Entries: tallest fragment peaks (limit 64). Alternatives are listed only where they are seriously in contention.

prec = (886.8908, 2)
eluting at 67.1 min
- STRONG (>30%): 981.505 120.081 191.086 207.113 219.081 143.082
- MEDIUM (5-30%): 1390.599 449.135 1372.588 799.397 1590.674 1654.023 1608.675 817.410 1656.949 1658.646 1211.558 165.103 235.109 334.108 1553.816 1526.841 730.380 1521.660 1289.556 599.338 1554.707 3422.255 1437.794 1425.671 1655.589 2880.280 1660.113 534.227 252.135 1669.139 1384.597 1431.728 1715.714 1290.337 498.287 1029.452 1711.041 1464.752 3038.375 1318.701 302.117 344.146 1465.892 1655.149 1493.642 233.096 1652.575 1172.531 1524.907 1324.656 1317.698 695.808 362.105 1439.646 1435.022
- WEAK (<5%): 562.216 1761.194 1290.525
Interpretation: SMDDLDDPRLMTMSF-[-0.9840]
Confidence: high, 99%
Lower-ranked matches: none
Molecular formula: C73H117N19O26S3
Calculated mass: 1771.7579 Da
Precursor mass error: +5.1 ppm
Share of listed intensity explained: 56%
Protein's organism: Caenorhabditis elegans
Residues the ladder does not order: S1-M2, P8-M11
Peak identities: imm. F = 120.081; y1 = 165.103; a2 = 191.086; b2 = 219.081; int MT = 233.096; y2 = 252.135; b3 = 334.108; int DDL = 344.146; int MDD = 362.105; b4 = 449.135; int PRLM = 498.287; a5 = 534.227; b5 = 562.216; int PRLMT = 599.338; b12(2+) = 695.808; int PRLMTM = 730.380; y8 = 981.505; y10 = 1211.558; b11 = 1289.556; y11 = 1324.656; b12-18 = 1372.588; b12 = 1390.599; y13 = 1554.707; b14-18 = 1590.674; b14 = 1608.675

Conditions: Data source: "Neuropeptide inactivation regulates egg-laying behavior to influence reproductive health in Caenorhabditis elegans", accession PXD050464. Organism of origin: Caenorhabditis elegans. Day 2 adult hermaphrodites homogenized in methanol/water/acetic acid, sonicated, hexane delipidated, G-10 size exclusion (>700 Da), C18 desalted; nanoLC C18 gradient on Q Exactive Plus, data-dependent Top10 HCD. Which protease was used? None; the peptides were measured undigested.